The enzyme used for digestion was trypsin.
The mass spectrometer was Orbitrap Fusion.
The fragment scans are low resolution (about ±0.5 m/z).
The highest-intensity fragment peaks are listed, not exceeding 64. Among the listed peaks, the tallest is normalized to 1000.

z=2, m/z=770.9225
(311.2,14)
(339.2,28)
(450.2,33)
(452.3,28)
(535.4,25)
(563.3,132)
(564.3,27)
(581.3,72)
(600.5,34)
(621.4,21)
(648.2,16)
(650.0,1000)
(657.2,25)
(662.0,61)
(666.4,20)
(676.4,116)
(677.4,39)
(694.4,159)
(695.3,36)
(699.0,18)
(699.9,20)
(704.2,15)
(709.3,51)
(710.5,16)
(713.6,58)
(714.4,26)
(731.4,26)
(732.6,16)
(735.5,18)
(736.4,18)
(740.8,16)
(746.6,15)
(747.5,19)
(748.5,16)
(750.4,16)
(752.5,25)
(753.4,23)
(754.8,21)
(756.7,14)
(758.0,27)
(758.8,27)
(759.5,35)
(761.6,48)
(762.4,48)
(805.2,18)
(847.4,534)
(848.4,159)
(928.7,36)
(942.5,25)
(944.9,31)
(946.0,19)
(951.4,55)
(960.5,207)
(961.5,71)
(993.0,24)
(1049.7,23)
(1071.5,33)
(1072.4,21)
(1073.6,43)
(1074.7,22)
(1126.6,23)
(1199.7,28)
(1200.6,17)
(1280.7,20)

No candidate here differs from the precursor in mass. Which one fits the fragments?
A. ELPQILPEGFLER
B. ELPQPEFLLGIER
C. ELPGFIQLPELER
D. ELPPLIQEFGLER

Chosen: A (ELPQILPEGFLER). Ion types: b and y; matched: 9 for A, 4 for B, 3 for C and 3 for D.

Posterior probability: 0.99
Annotation: 621.4 = y5, 847.4 = y7, 960.5 = y8, 1073.6 = y9, 650.0 = y11++, 581.3 = b5, 694.4 = b6, 942.5 = y8-H2O, 1280.7 = y11-H2O, 450.2 = b4-H2O, 563.3 = b5-H2O, 676.4 = b6-H2O, 695.3 = b6 isotope, 848.4 = y7 isotope, 961.5 = y8 isotope, 1074.7 = y9 isotope